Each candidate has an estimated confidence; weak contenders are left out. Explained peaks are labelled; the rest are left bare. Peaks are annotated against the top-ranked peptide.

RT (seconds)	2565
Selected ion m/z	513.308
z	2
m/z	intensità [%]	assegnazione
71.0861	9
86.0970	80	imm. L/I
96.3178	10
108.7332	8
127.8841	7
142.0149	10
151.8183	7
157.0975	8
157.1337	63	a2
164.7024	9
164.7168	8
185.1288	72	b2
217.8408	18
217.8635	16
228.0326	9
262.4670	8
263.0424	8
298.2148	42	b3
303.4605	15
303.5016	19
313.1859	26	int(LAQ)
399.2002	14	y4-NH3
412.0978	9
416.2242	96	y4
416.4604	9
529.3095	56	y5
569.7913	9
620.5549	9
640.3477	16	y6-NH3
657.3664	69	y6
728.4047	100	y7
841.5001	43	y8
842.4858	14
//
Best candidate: ALLAQLPSGR - near certain, 99%
Molecular formula: C45H80N14O13
Monoisotopic mass: 1024.6029 Da
Intensity explained: 76%
Protein's organism: Drosophila melanogaster
Measured neutral mass: 1024.601 Da

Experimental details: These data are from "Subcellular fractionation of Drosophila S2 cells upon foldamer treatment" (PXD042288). The biological source of the sample is Drosophila melanogaster. Experimental condition: material: cultured cells; medium: Schneider's Drosophila medium; time: 48 h. Proteins were subjected to digestion with trypsin. For these measurements the instrument was Q Exactive HF and fragmentation was done by HCD.